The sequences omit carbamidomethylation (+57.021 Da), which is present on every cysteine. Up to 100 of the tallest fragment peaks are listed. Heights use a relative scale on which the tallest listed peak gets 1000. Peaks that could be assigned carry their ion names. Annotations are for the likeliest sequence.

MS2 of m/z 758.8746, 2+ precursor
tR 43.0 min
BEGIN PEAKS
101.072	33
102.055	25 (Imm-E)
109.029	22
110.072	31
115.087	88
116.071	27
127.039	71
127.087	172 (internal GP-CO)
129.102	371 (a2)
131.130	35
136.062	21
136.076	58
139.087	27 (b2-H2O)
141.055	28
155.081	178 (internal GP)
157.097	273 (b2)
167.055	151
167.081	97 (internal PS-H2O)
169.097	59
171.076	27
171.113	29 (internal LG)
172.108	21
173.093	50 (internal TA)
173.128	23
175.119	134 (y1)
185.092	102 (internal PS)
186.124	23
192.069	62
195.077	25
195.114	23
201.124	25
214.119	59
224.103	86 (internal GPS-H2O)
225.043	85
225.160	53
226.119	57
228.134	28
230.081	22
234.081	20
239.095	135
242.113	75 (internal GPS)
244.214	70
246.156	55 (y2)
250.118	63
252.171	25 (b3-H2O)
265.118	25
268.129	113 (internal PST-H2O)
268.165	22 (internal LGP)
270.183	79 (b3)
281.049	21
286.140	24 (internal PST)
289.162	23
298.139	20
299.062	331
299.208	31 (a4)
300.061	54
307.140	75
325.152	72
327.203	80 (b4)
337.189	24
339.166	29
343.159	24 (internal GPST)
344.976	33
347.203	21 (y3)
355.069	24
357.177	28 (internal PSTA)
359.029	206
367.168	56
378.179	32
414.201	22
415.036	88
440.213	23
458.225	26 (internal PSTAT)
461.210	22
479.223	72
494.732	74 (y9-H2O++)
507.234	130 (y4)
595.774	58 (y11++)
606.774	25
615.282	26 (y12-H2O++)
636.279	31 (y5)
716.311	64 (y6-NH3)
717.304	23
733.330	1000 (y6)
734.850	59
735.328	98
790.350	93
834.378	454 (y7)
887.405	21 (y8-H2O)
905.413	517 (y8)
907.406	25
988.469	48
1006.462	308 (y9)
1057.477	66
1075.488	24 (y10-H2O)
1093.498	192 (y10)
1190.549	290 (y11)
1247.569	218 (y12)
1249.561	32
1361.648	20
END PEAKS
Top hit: GVLGPSTATPECTAR
Assignment confidence: very strong
PTMs: only the fixed ones | Theoretical neutral mass: 1515.7351 Da | Mass error: -0.3 ppm | Intensity explained: 64% | Bonds covered: 13 of 14 | Protein match: Solute carrier family 49 member A3 (SLC49A3, Q6UXD7) | Location: 481-495 | Organism: Homo sapiens | Measured neutral mass: 1515.735 Da | Order not fixed by the main ion series: G1-V2

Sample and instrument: Sample organism: Homo sapiens. Recorded for this sample: material: primary macrophages; treatment: uninfected; time: 6 h; extract: phosphopeptide enrichment (iron affinity); method: Q Exactive positive DDA top10 HCD, 110 min gradient. Peptide fragmentation: HCD.